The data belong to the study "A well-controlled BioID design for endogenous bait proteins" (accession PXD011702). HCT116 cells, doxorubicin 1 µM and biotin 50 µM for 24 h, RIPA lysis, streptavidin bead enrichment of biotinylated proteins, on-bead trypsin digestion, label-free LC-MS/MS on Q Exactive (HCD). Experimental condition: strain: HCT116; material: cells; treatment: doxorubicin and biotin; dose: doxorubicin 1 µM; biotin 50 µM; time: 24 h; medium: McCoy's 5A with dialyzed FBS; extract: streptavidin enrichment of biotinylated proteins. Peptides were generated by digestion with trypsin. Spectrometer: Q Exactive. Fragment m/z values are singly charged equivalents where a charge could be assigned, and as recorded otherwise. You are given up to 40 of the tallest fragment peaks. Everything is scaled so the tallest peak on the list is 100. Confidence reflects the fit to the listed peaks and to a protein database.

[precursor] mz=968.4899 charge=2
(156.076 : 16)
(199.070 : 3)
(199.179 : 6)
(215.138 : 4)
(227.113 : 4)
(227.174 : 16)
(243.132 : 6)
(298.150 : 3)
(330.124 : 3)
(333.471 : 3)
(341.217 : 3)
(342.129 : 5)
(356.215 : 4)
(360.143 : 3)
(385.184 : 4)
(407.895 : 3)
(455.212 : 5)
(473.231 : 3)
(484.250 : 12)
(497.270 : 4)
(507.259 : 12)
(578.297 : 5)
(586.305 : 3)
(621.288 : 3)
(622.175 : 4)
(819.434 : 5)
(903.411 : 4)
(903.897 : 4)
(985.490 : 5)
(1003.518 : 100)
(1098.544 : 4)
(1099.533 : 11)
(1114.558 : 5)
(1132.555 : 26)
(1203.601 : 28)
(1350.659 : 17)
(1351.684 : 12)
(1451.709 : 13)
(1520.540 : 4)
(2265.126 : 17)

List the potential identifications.
- ILEETFAEPSLQATQMK - high

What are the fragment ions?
[(1003.52, "y(9)"), (1203.60, "y(11)"), (1132.56, "y(10)"), (1350.66, "y(12)"), (227.17, "b(2)"), (1451.71, "y(13)"), (507.26, "y(4)"), (1099.53, "b(10)-H2O"), (243.13, "LE internal"), (199.18, "a(2)"), (1114.56, "y(10)-H2O"), (578.30, "y(5)"), (819.43, "y(7)"), (497.27, "PSLQA internal"), (356.22, "b(3)"), (215.14, "LE-CO internal"), (586.31, "b(5)")]

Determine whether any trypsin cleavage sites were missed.
Zero missed sites.

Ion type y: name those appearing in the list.
y4, y5, y7, y9, y10, y11, y12 and y13.